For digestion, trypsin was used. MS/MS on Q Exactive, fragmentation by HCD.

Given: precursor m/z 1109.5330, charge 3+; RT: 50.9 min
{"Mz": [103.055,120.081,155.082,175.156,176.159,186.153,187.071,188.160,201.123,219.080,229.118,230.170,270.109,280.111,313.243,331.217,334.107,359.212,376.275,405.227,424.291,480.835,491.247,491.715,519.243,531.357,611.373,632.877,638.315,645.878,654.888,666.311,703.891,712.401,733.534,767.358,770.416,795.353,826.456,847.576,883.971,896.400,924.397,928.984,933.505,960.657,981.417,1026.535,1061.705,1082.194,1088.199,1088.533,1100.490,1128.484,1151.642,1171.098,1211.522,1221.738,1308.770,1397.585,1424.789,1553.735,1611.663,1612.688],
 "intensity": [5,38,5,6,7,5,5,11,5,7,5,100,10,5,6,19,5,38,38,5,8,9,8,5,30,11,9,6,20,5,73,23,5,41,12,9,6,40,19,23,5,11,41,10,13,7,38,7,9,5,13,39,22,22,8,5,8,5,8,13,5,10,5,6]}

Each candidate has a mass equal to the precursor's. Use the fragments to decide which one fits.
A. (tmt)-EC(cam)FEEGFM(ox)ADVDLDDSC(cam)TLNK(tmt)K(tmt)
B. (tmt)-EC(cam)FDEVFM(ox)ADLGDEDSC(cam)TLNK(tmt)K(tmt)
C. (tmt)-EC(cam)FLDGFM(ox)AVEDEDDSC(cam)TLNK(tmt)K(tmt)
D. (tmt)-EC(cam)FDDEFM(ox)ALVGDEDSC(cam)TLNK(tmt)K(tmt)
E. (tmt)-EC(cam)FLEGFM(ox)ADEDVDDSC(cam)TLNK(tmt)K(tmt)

(tmt)-EC(cam)FEEGFM(ox)ADVDLDDSC(cam)TLNK(tmt)K(tmt), labeled A. b and y ion matches: 24 for A, 16 for B, 16 for C, 16 for D and 16 for E.

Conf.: firm, 99%
Assigned peaks: 120.081 -> F immonium; 187.071 -> int. EG; 201.123 -> int. DL-CO; 219.080 -> int. M(ox)A; 229.118 -> int. DL; 230.170 -> cleaved tag; 331.217 -> a1; 334.107 -> int. M(ox)AD; 359.212 -> b1; 376.275 -> y1; 424.291 -> y3^2; 480.835 -> y4^2; 491.247 -> a2; 519.243 -> b2; 531.357 -> y5^2; 611.373 -> y6^2; 638.315 -> a3; 645.878 -> y7-H2O^2; 654.888 -> y7^2; 666.311 -> b3; 703.891 -> y8-NH3^2; 712.401 -> y8^2; 733.534 -> y2; 767.358 -> a4; 795.353 -> b4; 826.456 -> y10^2; 847.576 -> y3; 883.971 -> y11^2; 896.400 -> a5; 924.397 -> b5; 933.505 -> y12^2; 960.657 -> y4; 981.417 -> b6; 1026.535 -> y14^2; 1061.705 -> y5; 1088.199 -> precursor-CH4SO^3; 1088.533 -> precursor-CH4SO^3 iso1; 1100.490 -> a7; 1128.484 -> b7; 1211.522 -> b8-CH4SO; 1221.738 -> y6; 1308.770 -> y7; 1397.585 -> b10-CH4SO